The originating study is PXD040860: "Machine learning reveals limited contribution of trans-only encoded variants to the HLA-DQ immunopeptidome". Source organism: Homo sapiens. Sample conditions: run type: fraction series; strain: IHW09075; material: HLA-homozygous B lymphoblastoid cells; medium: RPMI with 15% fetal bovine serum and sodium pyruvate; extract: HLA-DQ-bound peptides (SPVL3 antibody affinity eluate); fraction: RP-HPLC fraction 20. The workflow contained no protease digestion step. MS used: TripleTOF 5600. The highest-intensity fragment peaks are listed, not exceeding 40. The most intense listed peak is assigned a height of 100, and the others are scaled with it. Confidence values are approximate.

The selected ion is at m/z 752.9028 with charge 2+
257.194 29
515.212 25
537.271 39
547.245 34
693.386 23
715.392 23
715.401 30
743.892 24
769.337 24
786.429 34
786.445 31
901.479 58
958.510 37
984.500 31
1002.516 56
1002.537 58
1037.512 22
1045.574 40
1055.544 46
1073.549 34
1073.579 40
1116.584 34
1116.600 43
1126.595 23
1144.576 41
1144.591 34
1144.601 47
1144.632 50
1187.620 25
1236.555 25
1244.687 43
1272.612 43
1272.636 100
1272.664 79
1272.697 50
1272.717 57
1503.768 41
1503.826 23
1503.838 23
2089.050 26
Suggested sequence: LRSWTAADTAAQIT (high)
Modifications: none | Chemical formula: C65H105N19O22 | Calculated mass: 1503.7682 Da | Error: +15.2 ppm | Observed mass: 1503.791 Da | Order not fixed by the main ion series: L1-A6
Fragment matches: 1272.636 = b12, 901.479 = b8, 1002.516 = b9, 1055.544 = b10-H2O, 1144.576 = b11, 537.271 = b10++, 1116.584 = a11, 786.429 = b7, 1073.549 = b10, 984.500 = b9-H2O, 743.892 = parent-H2O++, 715.392 = b6, 1126.595 = b11-H2O, 693.386 = b13++